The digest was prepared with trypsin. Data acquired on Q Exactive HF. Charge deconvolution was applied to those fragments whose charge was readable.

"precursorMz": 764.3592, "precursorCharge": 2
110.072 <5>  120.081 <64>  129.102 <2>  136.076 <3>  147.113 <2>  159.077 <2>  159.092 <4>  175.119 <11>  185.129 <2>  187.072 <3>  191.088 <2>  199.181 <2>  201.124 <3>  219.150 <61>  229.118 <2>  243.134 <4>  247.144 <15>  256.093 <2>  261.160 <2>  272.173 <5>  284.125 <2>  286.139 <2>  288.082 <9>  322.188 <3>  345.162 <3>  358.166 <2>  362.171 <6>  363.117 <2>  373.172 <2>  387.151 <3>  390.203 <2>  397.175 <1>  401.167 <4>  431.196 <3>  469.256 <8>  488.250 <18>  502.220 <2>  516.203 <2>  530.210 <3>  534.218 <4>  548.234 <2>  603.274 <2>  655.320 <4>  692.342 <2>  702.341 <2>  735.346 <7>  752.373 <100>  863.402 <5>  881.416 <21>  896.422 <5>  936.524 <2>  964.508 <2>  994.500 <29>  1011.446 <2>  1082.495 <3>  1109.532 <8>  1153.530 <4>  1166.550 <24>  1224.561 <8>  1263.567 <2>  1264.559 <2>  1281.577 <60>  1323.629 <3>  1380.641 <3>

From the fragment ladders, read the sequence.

The precursor ion (m/z 764.3592, charge 2+) has a neutral mass of 1526.704 Da.

y series, reading in from the C-terminus, initial value water plus a proton (19.018):
y1 175.119: +156.101 = R
y2 322.188: +147.069 = F
y3 469.256: +147.068 = F
y ion 655.320: +186.064 = a gap consistent with W, or A + D, or E + G
y ion 752.373: +97.053 = P
y ion 881.416: +129.043 = E
y ion 994.500: +113.084 = L/I
y ion 1109.532: +115.032 = D
y ion 1166.550: +57.018 = G
y ion 1281.577: +115.027 = D
y ion 1380.641: +99.064 = V
Mass difference, last y ion to MH+: 147.07 = F

b-ion ladder, read starting at the N-terminus, from a single proton (1.007):
b2 247.144: +246.137 = a gap consistent with F + V
b3 362.171: +115.027 = D
b5 534.218: +172.047 = a gap consistent with D + G

That gives FVDGDLEP<gap 186.064>FFR; these steps do not settle the rest. L stands for leucine or isoleucine, which have the same mass.

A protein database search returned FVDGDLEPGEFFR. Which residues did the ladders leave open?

- GE: calculated 186.064, observed 186.064
Whole peptide: calculated 1526.704 Da, measured 1526.704.

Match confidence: 0.99
Peak assignments: imm F (120.081), internal-GE-CO (159.077), y1 (175.119), internal-GE (187.072), internal-DL-CO (201.124), a2 (219.150), internal-DL (229.118), internal-LE (243.134), b2 (247.144), internal-EPG (284.125), internal-GDL (286.139), internal-DGD (288.082), y2 (322.188), b3 (362.171), internal-VDGD (387.151), internal-DGDL (401.167), internal-PGEF (431.196), y3 (469.256), b5 (534.218), y5 (655.320), y6-NH3 (735.346), y6 (752.373), y7-H2O (863.402), y7 (881.416), y8 (994.500), y9 (1109.532), y10 (1166.550), y11-H2O (1263.567), y11-NH3 (1264.559), y11 (1281.577), y12 (1380.641)